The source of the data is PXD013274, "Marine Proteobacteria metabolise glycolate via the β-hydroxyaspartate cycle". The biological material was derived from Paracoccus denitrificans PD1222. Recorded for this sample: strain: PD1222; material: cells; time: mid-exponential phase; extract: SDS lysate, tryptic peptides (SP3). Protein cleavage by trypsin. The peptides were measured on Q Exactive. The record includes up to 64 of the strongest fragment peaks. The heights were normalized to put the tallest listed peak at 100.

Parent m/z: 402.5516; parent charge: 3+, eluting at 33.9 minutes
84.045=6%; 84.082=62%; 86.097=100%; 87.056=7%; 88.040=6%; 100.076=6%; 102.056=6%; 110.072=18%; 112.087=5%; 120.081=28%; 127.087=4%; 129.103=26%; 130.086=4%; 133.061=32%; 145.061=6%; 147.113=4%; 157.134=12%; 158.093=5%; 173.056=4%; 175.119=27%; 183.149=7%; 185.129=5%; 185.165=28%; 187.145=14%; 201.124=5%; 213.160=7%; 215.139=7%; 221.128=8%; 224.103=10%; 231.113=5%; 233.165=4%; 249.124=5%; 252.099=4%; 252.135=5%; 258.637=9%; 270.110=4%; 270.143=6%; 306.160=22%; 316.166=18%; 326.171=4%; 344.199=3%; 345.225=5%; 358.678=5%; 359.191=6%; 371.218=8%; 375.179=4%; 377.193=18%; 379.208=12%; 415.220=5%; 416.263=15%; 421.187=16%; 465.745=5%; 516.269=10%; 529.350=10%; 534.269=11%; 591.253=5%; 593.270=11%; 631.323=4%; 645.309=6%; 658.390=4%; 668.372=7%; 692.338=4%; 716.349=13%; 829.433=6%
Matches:
1) KFTLAEHGFR, confident
Modified residues: none
Elemental formula: C56H84N16O14
Calculated mass: 1204.6353 Da
Precursor mass error: -1.9 ppm
Protein: UvrABC system protein B (uvrB, A1B1L9)
Species: Paracoccus denitrificans
Observed mass: 1204.633 Da
Fragment matches:
m/z 84.045: Imm-E-H2O
m/z 84.082: Imm-K-NH3
m/z 86.097: Imm-L/I
m/z 102.056: Imm-E
m/z 110.072: Imm-H
m/z 112.087: Imm-R-NH3
m/z 120.081: Imm-F
m/z 158.093: y1-NH3
m/z 175.119: y1
m/z 258.637: y4++
m/z 358.678: y6++
m/z 379.208: y3
m/z 415.220: y7++
m/z 465.745: y8++
m/z 516.269: y4
m/z 645.309: y5
m/z 716.349: y6
m/z 829.433: y7
Probable co-eluting peptide: DGPLDMR (2+, m/z 402.19): b2 173.056, b3 270.110, y2 306.160, y3 421.187, y4 534.269, y5 631.323